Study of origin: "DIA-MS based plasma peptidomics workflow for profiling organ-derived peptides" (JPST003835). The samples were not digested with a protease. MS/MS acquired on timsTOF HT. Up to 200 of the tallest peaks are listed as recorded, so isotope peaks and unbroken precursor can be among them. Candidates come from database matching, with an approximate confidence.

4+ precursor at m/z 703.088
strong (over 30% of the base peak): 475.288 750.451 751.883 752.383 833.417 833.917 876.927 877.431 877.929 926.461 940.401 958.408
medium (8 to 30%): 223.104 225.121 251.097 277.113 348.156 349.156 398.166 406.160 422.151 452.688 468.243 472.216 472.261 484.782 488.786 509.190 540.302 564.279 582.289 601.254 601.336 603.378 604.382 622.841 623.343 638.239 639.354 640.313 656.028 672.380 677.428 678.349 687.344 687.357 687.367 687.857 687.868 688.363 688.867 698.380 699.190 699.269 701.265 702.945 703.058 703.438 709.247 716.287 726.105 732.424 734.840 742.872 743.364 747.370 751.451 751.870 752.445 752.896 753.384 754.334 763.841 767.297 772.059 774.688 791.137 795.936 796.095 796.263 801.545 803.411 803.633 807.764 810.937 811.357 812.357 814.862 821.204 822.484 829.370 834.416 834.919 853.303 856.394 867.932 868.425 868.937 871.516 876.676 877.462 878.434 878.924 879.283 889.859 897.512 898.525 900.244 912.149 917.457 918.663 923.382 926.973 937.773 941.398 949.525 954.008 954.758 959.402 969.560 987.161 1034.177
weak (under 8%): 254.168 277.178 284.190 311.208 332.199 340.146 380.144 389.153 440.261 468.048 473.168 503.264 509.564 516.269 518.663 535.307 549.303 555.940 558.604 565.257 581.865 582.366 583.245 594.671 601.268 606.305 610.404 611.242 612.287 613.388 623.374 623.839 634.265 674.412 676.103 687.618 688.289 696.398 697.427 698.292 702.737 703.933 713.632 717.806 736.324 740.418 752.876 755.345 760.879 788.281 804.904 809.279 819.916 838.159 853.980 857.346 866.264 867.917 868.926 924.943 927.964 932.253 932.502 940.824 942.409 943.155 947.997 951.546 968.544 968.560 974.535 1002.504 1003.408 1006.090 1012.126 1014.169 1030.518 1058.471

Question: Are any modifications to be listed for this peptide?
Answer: No, nothing to report.

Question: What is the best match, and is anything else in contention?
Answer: ELDKNGDGEVSYEEFEAFFKKLSQ
Conf.: almost certain
Alternative assignments: none

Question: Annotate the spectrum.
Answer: 225.12 = b2-H2O; 340.15 = b3-H2O; 348.16 = int FEA; 380.14 = int SYE; 406.16 = int EEF; 440.26 = y7-H2O 2+; 468.24 = b4-H2O; 475.29 = y4; 484.78 = y8 2+; 509.19 = int SYEE; 540.30 = y9-H2O 2+; 549.30 = y9 2+; 555.94 = y13 3+; 582.29 = b5-H2O; 603.38 = y5; 604.38 = y5 13C; 622.84 = y10 2+; 623.34 = y10 2+ 13C; 623.84 = y10 2+ 13C2; 678.35 = y11-H2O 2+; 687.36 = y11 2+; 742.87 = y12-H2O 2+; 743.36 = y12-NH3 2+; 750.45 = y6; 751.45 = y6 13C; 751.88 = y12 2+; 752.38 = y12 2+ 13C; 754.33 = b7-H2O; 755.35 = b7-H2O 13C; 811.36 = b8-H2O; 829.37 = b8; 833.42 = y13 2+; 833.92 = y13 2+ 13C; 834.42 = y13 2+ 13C2; 834.92 = y13 2+ 13C3; 856.39 = y22 3+; 867.93 = y14-H2O 2+; 876.93 = y14 2+; 877.43 = y14 2+ 13C; 877.93 = y14 2+ 13C2; 878.43 = y14 2+ 13C3; 897.51 = y7; 917.46 = y15-H2O 2+; 926.46 = y15 2+; 940.40 = b9-H2O; 941.40 = b9-H2O 13C; 942.41 = b9-H2O 13C2; 958.41 = b9; 968.56 = y8; 969.56 = y8 13C

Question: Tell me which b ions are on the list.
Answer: b8 and b9.